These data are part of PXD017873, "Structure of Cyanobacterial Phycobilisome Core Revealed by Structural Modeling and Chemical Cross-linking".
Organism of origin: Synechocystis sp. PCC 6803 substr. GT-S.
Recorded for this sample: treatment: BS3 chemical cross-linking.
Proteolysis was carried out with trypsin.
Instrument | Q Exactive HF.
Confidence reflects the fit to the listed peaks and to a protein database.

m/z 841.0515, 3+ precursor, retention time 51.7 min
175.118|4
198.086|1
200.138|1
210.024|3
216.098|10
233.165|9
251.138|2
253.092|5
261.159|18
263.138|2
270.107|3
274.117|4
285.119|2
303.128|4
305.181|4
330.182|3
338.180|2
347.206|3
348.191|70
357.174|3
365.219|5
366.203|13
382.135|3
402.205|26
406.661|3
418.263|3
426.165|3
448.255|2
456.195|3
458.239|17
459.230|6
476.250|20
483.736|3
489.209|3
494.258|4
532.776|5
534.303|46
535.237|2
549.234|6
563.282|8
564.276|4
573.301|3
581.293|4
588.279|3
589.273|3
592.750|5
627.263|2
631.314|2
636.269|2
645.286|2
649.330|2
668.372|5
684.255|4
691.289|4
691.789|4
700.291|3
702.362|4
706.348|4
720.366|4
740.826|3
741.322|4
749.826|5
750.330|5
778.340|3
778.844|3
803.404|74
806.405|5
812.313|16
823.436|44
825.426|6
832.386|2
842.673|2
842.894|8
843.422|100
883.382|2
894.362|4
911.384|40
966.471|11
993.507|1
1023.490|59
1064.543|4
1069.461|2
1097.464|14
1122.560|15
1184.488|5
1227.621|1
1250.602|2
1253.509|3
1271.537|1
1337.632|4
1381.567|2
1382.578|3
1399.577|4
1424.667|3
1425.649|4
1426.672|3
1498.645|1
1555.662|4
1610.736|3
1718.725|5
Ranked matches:
1. DHESSQQVWSSQVGYPGDPVYR: near certain, 99%
Theoretical neutral mass: 2520.1306 Da
Error: +0.8 ppm
Bonds covered: 17 of 21
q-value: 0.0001
Protein's organism: Synechocystis sp.
Precursor neutral mass: 2520.133 Da
Residues whose order the peaks leave open: D1-H2, S4-Q6, P19-V20
Identified fragments: y1 (175.118), y2 (338.180), y4 (534.303), y5 (649.330), y6 (706.348), y7 (803.404), y7++ (402.205), y8 (966.471), y8++ (483.736), y9 (1023.490), y10 (1122.560), y11 (1250.602), y12 (1337.632), y13 (1424.667), y14 (1610.736), b2 (253.092), b3 (382.135), b6 (684.255), b7 (812.313), b7++ (406.661), b8 (911.384), b8++ (456.195), b9 (1097.464), b9++ (549.234), b10 (1184.488), b10++ (592.750), b11 (1271.537), b11++ (636.269), b12 (1399.577), b12++ (700.291), b13 (1498.645), b13++ (749.826), b14 (1555.662), b14++ (778.340), b15 (1718.725), y5-H2O (631.314), b8-NH3 (894.362), b11-H2O (1253.509), b11-H2O++ (627.263), b12-H2O (1381.567), b12-NH3 (1382.578), b12-H2O++ (691.289), b12-NH3++ (691.789), b13-H2O++ (740.826), b13-NH3++ (741.322), a8 (883.382), a9 (1069.461), internal SQ-H2O (198.086), internal SQ (216.098), internal VY (263.138), internal PGD (270.107), internal WS (274.117), internal SSQ-H2O (285.119), internal SSQ (303.128), internal WSSQ (489.209), b13++ isotope (750.330), b14++ isotope (778.844)